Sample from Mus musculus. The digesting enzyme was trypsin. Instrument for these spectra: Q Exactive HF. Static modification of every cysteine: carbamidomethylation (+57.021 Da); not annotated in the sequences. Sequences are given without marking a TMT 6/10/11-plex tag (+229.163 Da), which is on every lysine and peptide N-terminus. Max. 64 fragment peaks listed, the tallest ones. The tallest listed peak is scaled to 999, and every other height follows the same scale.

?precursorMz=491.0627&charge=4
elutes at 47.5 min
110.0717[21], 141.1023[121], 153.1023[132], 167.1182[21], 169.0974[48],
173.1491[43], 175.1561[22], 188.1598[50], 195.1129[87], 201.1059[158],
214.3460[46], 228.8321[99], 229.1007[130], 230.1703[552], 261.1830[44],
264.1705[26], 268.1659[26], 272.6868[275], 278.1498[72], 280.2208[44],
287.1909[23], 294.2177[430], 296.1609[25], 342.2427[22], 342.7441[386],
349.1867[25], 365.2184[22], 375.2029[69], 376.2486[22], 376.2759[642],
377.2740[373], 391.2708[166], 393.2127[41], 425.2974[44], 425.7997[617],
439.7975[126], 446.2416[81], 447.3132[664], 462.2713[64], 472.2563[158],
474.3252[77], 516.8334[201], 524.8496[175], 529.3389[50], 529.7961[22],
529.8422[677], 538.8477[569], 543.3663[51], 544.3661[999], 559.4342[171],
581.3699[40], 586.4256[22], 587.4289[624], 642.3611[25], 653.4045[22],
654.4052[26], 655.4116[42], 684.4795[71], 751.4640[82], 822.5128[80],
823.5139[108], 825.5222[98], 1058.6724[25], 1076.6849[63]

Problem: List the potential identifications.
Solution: KPPPPTPMIPAK
Confidence: near certain, 99%

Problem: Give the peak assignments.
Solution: int(PA-CO) 141.1023 | int(PP-CO) 167.1182 | int(PA) 169.0974 | int(PP) 195.1129 | int(PM-CO) 201.1059 | int(PM) 229.1007 | cleaved tag 230.1703 | y3-NH3(2+) 264.1705 | y3(2+) 272.6868 | int(PPT-H2O) 278.1498 | b1(2+) 294.2177 | int(PPT) 296.1609 | b2(2+) 342.7441 | y1 376.2759 | b3(2+) 391.2708 | int(PPPT) 393.2127 | b4(2+) 439.7975 | y2 447.3132 | b6-H2O(2+) 529.8422 | b6(2+) 538.8477 | y3 544.3661 | a1 559.4342 | b1 587.4289 | b2 684.4795 | b6-H2O 1058.6724 | b6 1076.6849

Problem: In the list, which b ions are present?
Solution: b1, b2, b3, b4 and b6.

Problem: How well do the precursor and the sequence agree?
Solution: The deviation from the calculated m/z of 491.0611 is +3.3 ppm.